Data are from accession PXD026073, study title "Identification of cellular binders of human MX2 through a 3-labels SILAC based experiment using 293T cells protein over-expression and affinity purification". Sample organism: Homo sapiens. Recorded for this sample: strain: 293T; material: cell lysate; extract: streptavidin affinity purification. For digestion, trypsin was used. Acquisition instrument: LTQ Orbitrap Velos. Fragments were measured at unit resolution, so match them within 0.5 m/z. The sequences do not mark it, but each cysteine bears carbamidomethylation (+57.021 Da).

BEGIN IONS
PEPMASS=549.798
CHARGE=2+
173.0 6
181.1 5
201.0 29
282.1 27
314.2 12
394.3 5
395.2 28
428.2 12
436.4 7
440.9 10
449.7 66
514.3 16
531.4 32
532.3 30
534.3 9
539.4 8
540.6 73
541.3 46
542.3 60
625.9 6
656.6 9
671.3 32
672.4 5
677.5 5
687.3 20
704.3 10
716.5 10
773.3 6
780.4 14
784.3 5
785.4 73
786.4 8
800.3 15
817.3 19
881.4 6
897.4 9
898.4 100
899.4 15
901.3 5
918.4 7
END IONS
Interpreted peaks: 173.0 -> a2, 181.1 -> y1, 201.0 -> b2, 282.1 -> y2, 314.2 -> b3, 395.2 -> y3, 428.2 -> b4, 440.9 -> y7-18^2, 449.7 -> y7^2, 514.3 -> y8^2, 540.6 -> parent-18^2, 542.3 -> y4, 671.3 -> y5, 672.4 -> y5 isotope, 687.3 -> b6-17, 704.3 -> b6, 785.4 -> y6, 786.4 -> y6 isotope, 800.3 -> b7-17, 817.3 -> b7, 881.4 -> y7-17, 898.4 -> y7, 899.4 -> y7 isotope, 901.3 -> b8-17, 918.4 -> b8
Peptide matches:
* AELNEFLTR[Label:13C(6)]	99%
Modifications: a heavy SILAC label on R9; Elemental formula: C42[13C]6H77N13O16; Monoisotopic mass: 1097.5813 Da; Cleavages seen: 8 of 8; Order taken from the database: none